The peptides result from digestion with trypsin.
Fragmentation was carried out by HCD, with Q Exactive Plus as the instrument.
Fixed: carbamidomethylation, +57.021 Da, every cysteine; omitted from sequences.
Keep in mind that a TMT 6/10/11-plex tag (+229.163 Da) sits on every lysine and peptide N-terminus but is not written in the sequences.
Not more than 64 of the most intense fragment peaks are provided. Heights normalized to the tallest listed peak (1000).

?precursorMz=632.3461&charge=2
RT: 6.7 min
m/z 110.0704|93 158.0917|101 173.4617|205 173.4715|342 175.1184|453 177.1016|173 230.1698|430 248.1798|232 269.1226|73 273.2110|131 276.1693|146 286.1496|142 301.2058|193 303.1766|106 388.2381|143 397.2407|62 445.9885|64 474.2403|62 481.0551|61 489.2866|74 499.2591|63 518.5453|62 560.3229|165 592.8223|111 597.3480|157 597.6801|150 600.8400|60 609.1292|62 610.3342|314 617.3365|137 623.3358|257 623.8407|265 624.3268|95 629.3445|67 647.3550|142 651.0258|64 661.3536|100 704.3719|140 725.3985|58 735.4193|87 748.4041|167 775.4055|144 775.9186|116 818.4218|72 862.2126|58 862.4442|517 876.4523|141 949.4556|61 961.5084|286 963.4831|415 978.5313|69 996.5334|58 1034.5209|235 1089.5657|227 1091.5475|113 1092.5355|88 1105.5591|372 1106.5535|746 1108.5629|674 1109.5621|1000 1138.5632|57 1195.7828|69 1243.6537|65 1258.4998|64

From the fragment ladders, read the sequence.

For precursor m/z 632.3461 and charge 2+: neutral mass 1262.678 Da.

Take water plus a proton (19.018) as the start and read the y series from the C-terminus:
y1 175.1184: +156.1006 = R
y2 303.1766: +128.0582 = Q
y(n) 617.3365: +314.1599 = an unresolved gap
y(n) 704.3719: +87.0354 = S
y(n) 775.4055: +71.0336 = A
y(n) 876.4523: +101.0468 = T
y(n) 963.4831: +87.0308 = S
From the final y ion to the full peptide (MH+): 300.20 = A with the terminal +229.16

From the N-terminus, the b series, with one proton (1.007) as its origin:
b1 301.2058: +300.1985 = A with the terminal +229.16
b2 388.2381: +87.0323 = S
b3 489.2866: +101.0485 = T
b4 560.3229: +71.0363 = A
b5 647.3550: +87.0321 = S
b6 748.4041: +101.0491 = T
b7 862.4442: +114.0401 = N
b8 961.5084: +99.0642 = V
b9 1089.5657: +128.0573 = Q
From the final b ion to the whole peptide (MH+ minus water): 156.11 = R

ASTASTNVQR matches; calculated mass 1262.678 Da.

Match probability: 0.99
Peak annotations: y1-NH3 = 158.0917 | y1 = 175.1184 | intact tag = 230.1698 | a1 = 273.2110 | y2-NH3 = 286.1496 | b1 = 301.2058 | y2 = 303.1766 | b2 = 388.2381 | b3 = 489.2866 | y4-NH3 = 499.2591 | b4 = 560.3229 | y5 = 617.3365 | precursor-H2O++ = 623.3358 | precursor-H2O++ isotope = 623.8407 | b5-H2O = 629.3445 | b5 = 647.3550 | y6 = 704.3719 | b6 = 748.4041 | y7 = 775.4055 | b7 = 862.4442 | y8 = 876.4523 | b8 = 961.5084 | y9 = 963.4831 | b9 = 1089.5657